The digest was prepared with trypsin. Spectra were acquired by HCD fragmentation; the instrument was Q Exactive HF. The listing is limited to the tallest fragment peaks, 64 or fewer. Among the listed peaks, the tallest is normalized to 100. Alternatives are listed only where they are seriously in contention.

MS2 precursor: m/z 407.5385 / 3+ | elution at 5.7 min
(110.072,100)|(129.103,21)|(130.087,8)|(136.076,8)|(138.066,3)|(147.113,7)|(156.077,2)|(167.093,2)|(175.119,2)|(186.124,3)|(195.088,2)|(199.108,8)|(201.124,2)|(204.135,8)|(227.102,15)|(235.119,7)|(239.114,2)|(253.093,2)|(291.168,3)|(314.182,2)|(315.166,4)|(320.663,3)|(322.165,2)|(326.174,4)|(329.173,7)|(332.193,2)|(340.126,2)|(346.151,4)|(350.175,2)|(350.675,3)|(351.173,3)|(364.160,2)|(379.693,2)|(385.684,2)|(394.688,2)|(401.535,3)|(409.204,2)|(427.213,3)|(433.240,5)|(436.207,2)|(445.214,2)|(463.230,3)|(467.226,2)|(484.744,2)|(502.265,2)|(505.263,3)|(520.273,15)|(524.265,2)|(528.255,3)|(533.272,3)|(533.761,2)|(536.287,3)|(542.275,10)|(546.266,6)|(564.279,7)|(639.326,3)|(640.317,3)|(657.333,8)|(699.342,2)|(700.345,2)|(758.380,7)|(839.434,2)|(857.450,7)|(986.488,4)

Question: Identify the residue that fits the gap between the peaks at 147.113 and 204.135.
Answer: The interval measures 57.022 and matches glycine (G), residue mass 57.021.

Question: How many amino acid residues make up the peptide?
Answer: 11 amino acid residues.

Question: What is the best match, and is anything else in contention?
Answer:
#1 HPEVTHSTQGK - almost certain

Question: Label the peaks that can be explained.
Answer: imm(H) at 110.072, y1-H2O at 129.103, y5 at 520.273, int. PE at 227.102, y10^2+ at 542.275, y2 at 204.135, int. PE-CO at 199.108, y6 at 657.333, y1-NH3 at 130.087, y1 at 147.113, b2 at 235.119, y7 at 758.380, y6^2+ at 329.173, b5 at 564.279, y8 at 857.450, b5-H2O at 546.266, y4 at 433.240, b3-H2O at 346.151, int. PEV at 326.174, y9 at 986.488, y3-NH3 at 315.166, precursor-H2O^3+ at 401.535, y10-H2O^2+ at 533.272, b6^2+ at 351.173, y2-H2O at 186.124, y6-H2O at 639.326, a5 at 536.287, b4 at 463.230, y3 at 332.193, int. TH at 239.114, y9-H2O^2+ at 484.744, y5-H2O at 502.265, y8-H2O at 839.434, y3-H2O at 314.182, int. EVTH at 467.226, b3 at 364.160, y10-NH3^2+ at 533.761, b8^2+ at 445.214, y7^2+ at 379.693, b8-H2O^2+ at 436.207, b7-H2O^2+ at 385.684, b7^2+ at 394.688, int. VT at 201.124

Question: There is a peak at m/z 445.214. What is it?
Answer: m/z 445.214 is labelled b8^2+, which refers to the first 8 residues (HPEVTHST), charge 2+.